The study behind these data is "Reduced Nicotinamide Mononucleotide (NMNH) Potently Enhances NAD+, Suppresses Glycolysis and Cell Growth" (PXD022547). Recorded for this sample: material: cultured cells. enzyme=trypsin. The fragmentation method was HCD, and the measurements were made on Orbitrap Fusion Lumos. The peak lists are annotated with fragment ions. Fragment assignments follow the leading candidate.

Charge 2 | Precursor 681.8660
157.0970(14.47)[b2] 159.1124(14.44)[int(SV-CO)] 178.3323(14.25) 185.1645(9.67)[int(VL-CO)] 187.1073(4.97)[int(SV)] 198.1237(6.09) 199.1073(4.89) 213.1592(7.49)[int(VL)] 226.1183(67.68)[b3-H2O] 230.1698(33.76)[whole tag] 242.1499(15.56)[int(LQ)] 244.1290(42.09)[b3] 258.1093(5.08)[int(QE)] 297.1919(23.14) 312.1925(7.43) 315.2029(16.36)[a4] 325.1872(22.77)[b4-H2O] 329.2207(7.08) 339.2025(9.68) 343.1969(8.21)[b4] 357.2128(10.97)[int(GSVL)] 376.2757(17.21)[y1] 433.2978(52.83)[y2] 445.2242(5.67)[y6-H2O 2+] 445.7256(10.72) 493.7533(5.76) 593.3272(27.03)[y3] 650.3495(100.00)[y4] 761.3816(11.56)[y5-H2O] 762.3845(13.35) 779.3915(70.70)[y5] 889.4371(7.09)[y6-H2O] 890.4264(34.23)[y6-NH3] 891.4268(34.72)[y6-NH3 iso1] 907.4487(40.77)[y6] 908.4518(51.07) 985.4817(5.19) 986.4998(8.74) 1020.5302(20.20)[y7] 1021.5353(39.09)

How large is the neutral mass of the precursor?
Mass (neutral) 1361.717 Da, computed as (m/z − 1.00728) × 2.

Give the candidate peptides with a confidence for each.
#1 VGSVLQEGC(cam)GK(tmt)	99%

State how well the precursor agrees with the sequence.
Error in ppm: -0.1 (calculated m/z 681.8661).